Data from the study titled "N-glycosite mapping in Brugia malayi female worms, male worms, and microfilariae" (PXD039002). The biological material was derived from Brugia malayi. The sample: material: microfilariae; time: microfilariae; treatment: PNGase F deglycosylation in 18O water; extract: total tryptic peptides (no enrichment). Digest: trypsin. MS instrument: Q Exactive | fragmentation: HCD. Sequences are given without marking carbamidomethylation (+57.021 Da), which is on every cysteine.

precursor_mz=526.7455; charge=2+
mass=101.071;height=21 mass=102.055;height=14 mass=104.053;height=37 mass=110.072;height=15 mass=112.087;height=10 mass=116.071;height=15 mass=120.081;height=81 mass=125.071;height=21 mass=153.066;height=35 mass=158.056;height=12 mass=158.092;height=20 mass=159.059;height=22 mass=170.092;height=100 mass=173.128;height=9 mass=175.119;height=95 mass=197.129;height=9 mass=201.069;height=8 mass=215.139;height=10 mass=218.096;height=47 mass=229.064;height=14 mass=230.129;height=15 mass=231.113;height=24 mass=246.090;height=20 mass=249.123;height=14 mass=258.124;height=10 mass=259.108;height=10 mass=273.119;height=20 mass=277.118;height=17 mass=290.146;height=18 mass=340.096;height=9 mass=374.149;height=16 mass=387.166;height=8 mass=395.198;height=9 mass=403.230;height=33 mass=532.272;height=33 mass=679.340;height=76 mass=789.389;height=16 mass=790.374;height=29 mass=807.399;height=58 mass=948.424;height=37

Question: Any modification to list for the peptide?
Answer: No, nothing to report.

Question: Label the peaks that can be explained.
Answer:
m/z 175.119: y1
m/z 290.146: y2
m/z 403.230: y3
m/z 532.272: y4
m/z 679.340: y5
m/z 807.399: y6
m/z 246.090: b2
m/z 374.149: b3
m/z 158.092: y1-NH3
m/z 273.119: y2-NH3
m/z 258.124: y4-NH3 2+
m/z 789.389: y6-H2O
m/z 790.374: y6-NH3
m/z 395.198: y6-H2O 2+
m/z 229.064: b2-NH3
m/z 218.096: a2
m/z 249.123: internal FE-CO
m/z 259.108: internal FE-H2O
m/z 277.118: internal FE
m/z 101.071: imm(Q)
m/z 102.055: imm(E)
m/z 104.053: imm(M)
m/z 112.087: imm(R-NH3)
m/z 120.081: imm(F)

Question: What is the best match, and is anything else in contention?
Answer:
- NMQFEIDR (confidence 0.99)